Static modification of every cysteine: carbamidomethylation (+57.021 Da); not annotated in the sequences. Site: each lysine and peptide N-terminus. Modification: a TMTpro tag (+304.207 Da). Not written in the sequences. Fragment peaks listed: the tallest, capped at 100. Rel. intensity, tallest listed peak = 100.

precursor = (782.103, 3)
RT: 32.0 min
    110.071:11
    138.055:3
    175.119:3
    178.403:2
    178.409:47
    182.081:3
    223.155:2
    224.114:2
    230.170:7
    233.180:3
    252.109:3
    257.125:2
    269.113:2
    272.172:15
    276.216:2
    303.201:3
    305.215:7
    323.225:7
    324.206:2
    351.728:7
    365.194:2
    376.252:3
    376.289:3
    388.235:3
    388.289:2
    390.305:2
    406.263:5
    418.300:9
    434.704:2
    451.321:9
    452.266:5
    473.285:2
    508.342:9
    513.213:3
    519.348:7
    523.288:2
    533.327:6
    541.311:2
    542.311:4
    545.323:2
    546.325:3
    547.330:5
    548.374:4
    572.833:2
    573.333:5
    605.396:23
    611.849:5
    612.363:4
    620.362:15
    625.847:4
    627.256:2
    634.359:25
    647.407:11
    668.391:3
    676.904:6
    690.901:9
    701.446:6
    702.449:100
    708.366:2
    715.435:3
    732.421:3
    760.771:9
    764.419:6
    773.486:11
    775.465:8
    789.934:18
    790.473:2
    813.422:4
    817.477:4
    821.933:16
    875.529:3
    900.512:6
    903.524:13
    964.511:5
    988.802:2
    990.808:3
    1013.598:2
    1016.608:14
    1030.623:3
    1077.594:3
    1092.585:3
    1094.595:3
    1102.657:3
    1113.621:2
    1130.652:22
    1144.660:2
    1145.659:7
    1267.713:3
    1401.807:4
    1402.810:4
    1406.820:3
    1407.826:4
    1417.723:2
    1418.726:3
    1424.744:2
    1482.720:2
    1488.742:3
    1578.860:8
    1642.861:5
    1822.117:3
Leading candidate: TLQQQINHIM[+15.9949]DPPGK - 99%
Modifications: oxidation on M10
Elemental formula: C90[13C]14H172N24[15N]4O30S
Calculated monoisotopic mass: 2343.2866 Da
Explained intensity: 56%
Observed mass: 2343.287 Da
Peak assignments: {"451.321": "y1", "508.342": "y2", "605.396": "y3", "303.201": "y3++", "702.449": "y4", "351.728": "y4++", "817.477": "y5", "964.511": "y6", "1077.594": "y7", "406.263": "b1", "519.348": "b2", "647.407": "b3", "775.465": "b4", "903.524": "b5", "1016.608": "b6", "1130.652": "b7", "1267.713": "b8", "634.359": "b8++", "690.901": "b9++", "764.419": "b10++", "1642.861": "b11", "821.933": "b11++", "900.512": "y6-CH4SO", "1013.598": "y7-CH4SO", "1424.744": "y10-NH3", "1113.621": "b7-NH3", "625.847": "b8-NH3++", "1578.860": "b11-CH4SO", "813.422": "b11-NH3++", "875.529": "a5", "1102.657": "a7", "760.771": "precursor-CH4SO+++", "224.114": "internal NH-CO", "252.109": "internal NH", "257.125": "internal QQ", "365.194": "internal INH", "513.213": "internal HIM[+15.9949]D", "110.071": "H immonium", "305.215": "whole tag"}

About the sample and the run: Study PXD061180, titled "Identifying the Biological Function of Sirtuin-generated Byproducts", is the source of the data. The sample under study is from Homo sapiens. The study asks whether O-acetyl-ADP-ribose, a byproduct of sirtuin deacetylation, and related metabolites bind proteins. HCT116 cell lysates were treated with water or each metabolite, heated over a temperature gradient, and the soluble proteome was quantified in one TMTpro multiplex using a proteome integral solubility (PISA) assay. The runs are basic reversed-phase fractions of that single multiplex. Sample details: strain: HCT116; material: cell lysate; extract: soluble fraction after 48-58 °C heat gradient; multiplexed treatments: water control, O-acetyl-ADP-ribose, ADP-ribose, nicotinamide, NAD, AMP (1 mM each). Protein cleavage by trypsin. Mass spectrometer Orbitrap Fusion Lumos, fragmentation HCD.